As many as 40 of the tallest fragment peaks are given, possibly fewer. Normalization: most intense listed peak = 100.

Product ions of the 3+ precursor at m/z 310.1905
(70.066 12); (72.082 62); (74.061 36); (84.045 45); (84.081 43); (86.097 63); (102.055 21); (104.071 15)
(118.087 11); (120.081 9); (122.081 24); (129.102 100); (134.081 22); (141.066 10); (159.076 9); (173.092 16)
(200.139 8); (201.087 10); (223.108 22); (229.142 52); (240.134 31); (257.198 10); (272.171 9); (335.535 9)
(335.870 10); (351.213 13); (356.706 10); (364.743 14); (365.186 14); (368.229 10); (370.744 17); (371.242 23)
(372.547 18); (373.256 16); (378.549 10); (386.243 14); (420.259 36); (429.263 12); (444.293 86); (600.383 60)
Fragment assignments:
118.087	y1
373.256	y3
444.293	y4
600.383	y6
364.743	y7 2+
429.263	y8 2+
201.087	b2
356.706	b7 2+
420.259	y8-H2O 2+
173.092	a2
72.082	imm V
84.045	imm E-H2O
84.081	imm K-NH3
102.055	imm E
Peptide candidates:
1. AEKGVARVV (secure, 99%)
Modifications: none
Monoisotopic mass: 927.5502 Da
Precursor error: -0.5 ppm
Backbone bonds with an ion: 7 of 8
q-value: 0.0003
Protein's organism: Homo sapiens
Neutral mass: 927.550 Da
Stretches of unproven order: G4-V5

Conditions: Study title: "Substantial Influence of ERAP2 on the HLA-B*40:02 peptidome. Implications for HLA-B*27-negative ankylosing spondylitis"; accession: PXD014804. The material is from Homo sapiens. Conditions of this sample: strain: HMy2.C1R transfected with HLA-B*40:02; material: B lymphoblastoid cells; extract: HLA class I-bound peptides (W6/32 immunoaffinity, acid elution). The samples were not digested with a protease. Measured on Q Exactive (HCD).